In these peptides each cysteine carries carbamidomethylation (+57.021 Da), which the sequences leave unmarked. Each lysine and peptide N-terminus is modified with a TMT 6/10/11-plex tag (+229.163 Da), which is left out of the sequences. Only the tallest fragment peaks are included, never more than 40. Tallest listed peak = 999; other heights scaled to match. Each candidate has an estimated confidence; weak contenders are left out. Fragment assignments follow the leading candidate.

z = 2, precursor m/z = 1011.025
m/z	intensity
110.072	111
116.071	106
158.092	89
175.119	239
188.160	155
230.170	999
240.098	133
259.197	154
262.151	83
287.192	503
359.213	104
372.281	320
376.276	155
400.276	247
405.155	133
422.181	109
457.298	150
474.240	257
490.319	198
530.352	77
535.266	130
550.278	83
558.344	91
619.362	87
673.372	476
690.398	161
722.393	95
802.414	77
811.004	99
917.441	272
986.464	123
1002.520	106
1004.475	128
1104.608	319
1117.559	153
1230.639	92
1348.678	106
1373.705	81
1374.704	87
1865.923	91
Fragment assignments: y1-NH3 (158.092); y1 (175.119); intact tag (230.170); a1 (259.197); y2 (262.151); b1 (287.192); a2 (372.281); b2 (400.276); y3-NH3 (405.155); y3 (422.181); b3 (457.298); internal-IICS (474.240); a4 (530.352); y4 (535.266); b4 (558.344); b5 (673.372); b6 (802.414); b7 (917.441); b8-H2O (986.464); precursor-NH3^2+ (1002.520); b8 (1004.475); y9 (1104.608); b9 (1117.559); b10 (1230.639); y11 (1348.678); b11 (1373.705); b11 isotope (1374.704)
Interpretation: GLGTDEDSLIE[+14.0157]IICSR, 90%
Formula: C82[13C]4H146N21[15N]O31S
Share of listed intensity explained: 78%
Bonds covered: 15 of 15
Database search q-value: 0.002
Organism: Mus musculus
Neutral mass: 2020.035 Da

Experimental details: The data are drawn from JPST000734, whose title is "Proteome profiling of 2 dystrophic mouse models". Organism of origin: Mus musculus. Recorded for this sample: strain: C57BL/6 background; material: tibialis anterior muscle; health: mixed: healthy and Duchenne muscular dystrophy models; time: 80 weeks of age; multiplexed genotypes: wild type, mdx, mdx52 (3 mice each); fraction: IEF fraction 15. Proteins were cut into peptides with trypsin. Mass spectrometer: Q Exactive. Fragmentation method: HCD.